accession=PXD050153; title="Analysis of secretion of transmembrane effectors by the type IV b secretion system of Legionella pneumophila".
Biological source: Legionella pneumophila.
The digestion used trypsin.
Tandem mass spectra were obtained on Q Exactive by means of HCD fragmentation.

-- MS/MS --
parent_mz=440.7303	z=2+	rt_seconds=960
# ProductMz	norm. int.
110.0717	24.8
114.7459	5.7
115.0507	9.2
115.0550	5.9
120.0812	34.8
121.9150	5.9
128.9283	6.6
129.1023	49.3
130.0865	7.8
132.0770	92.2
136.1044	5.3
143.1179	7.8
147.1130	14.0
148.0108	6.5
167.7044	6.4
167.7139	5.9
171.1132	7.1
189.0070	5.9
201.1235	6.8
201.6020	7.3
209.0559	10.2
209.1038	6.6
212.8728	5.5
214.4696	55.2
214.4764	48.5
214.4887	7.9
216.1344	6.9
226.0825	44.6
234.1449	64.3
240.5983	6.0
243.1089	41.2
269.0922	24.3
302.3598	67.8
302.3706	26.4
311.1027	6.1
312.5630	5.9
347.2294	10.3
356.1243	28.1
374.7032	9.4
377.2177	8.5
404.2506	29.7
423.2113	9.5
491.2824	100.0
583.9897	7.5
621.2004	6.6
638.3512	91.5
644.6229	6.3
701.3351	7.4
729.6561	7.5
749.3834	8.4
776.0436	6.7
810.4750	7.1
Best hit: NQFSGLSK 0.99
Modifications: none | Molecular formula: C38H61N11O13 | Error: +1.2 ppm | Explained intensity: 49% | Bond coverage: 6 of 7 | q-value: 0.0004 | Precursor neutral mass: 879.446 Da | Order not fixed by the main ion series: N1-Q2
Marked peaks: 491.28 y(5); 638.35 y(6); 234.14 y(2); 129.10 y(1)-H2O; 226.08 b(2)-NH3; 243.11 b(2); 120.08 imm. F; 404.25 y(4); 147.11 y(1); 347.23 y(3); 374.70 y(7)-H2O++; 749.38 y(7)-NH3; 130.09 y(1)-NH3; 143.12 int GL-CO; 171.11 int GL; 216.13 y(2)-H2O; 201.12 int LS